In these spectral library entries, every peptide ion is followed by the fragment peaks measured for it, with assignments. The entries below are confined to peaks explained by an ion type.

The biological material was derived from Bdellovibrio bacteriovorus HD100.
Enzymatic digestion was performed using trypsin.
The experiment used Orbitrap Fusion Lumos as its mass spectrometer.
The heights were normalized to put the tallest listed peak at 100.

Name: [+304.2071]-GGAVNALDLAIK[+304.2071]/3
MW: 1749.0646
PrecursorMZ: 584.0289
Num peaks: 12
300.1562 10 int(ALD)
305.2148 27 cleaved tag
414.1995 11 int(NALD)
451.3192 100 y1
490.2935 61 b3
564.4041 70 y2
589.3632 62 b4
635.4399 31 y3
703.4062 46 b5
774.4434 34 b6
863.5511 11 y5
1002.5565 36 b8
P(correct): 99%

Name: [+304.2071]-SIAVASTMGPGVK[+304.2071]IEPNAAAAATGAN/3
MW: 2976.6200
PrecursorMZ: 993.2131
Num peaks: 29
212.1027 11 int(PN)
230.1129 13 int(ATG)
283.1396 18 int(PNA)
301.1503 9 int(AATG)
354.1764 22 int(PNAA)
362.1662 18 y4
392.2455 10 b1
425.2139 17 int(PNAAA)
433.2042 10 y5
496.2509 15 int(PNAAAA)
505.3295 16 b2
576.3665 34 b3
675.4342 55 b4
746.4727 35 b5
815.4922 11 b6-18
833.5024 17 b6
904.5319 50 b13^2+
916.5388 25 b7-18
928.5782 15 int(PGVK[+304.2071]IE)
934.5515 17 b7
961.0740 37 b14^2+
1025.5950 100 b15^2+
1047.5828 11 b8-18
1065.5891 16 b8
1122.6118 33 b9
1131.1383 9 b17^2+
1166.6580 11 b18^2+
1237.7021 8 b20^2+
1375.7552 9 b12
P(correct): 99%